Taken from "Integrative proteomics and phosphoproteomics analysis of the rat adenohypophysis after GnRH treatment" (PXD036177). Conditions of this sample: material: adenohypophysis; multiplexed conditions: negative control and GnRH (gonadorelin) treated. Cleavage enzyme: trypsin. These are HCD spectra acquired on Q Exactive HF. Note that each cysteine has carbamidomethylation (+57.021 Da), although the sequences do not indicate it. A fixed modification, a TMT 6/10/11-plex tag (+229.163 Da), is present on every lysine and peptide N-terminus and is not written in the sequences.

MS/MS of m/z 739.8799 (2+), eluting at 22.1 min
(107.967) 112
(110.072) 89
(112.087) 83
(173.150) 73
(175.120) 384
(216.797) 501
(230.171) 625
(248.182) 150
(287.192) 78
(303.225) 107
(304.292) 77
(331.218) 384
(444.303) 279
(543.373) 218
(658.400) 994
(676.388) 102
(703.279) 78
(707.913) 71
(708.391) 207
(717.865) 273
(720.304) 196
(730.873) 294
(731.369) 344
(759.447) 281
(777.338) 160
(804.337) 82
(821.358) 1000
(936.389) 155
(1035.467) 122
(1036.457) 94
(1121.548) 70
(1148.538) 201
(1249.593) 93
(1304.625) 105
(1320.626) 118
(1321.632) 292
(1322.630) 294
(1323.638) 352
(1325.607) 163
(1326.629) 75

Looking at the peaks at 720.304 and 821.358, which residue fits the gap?
That is a gap of 101.054, so it matches threonine (T) (residue mass 101.048).

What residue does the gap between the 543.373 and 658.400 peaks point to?
A residue mass of 115.027, that of aspartate (D), matches the observed gap of 115.027.

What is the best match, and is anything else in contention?
#1 TLVDTPCSSNR (prob. 0.99)

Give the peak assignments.
112.087 (immonium R-NH3), 175.120 (y1), 230.171 (tag ion), 303.225 (a1), 331.218 (b1), 444.303 (b2), 543.373 (b3), 658.400 (b4), 703.279 (y6-NH3), 720.304 (y6), 730.873 (prec-H2O(2+)), 731.369 (prec-NH3(2+)), 759.447 (b5), 804.337 (y7-NH3), 821.358 (y7), 936.389 (y8), 1148.538 (y10)